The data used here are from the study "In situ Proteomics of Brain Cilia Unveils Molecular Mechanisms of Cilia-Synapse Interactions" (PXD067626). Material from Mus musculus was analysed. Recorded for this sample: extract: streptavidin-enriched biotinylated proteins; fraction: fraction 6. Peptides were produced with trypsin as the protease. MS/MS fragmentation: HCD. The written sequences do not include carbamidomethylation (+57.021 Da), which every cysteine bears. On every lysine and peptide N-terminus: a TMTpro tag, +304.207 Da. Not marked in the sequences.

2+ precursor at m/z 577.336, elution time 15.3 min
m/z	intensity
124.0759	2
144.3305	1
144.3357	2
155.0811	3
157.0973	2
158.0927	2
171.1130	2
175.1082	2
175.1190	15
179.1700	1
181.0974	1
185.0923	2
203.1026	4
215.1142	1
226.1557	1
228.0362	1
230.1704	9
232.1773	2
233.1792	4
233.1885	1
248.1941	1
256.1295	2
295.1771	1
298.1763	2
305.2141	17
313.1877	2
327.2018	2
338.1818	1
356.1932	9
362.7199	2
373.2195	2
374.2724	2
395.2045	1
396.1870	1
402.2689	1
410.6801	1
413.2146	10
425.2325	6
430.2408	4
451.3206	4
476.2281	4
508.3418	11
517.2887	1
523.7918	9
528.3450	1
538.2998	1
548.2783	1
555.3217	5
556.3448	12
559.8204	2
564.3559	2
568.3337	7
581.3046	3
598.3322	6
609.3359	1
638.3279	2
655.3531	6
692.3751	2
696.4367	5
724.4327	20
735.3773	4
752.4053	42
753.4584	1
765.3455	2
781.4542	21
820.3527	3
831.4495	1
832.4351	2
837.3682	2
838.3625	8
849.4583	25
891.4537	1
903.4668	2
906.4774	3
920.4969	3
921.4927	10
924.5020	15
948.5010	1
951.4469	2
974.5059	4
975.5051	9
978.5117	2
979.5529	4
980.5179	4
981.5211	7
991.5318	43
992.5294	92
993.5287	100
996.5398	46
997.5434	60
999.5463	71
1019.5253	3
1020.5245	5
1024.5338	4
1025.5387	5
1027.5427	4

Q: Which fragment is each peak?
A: 175.1190: y1 +R, 373.2195: y3 +PT, 430.2408: y4 +G, 598.3322: y6 +PA, 655.3531: y7 +G, 752.4053: y8 +P, 402.2689: b1 +P, 556.3448: b3 +PG, 724.4327: b5 +PA, 781.4542: b6 +G, 979.5529: b8 +PT, 158.0927: y1-NH3, 356.1932: y3-NH3, 413.2146: y4-NH3, 581.3046: y6-NH3, 638.3279: y7-NH3, 735.3773: y8-NH3, 374.2724: a1, 528.3450: a3, 696.4367: a5, 753.4584: a6, 568.3337: parent-H2O²⁺, 256.1295: internal GPT, 305.2141: tag ion

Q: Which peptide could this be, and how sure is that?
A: PPGPAGPTR (0.99)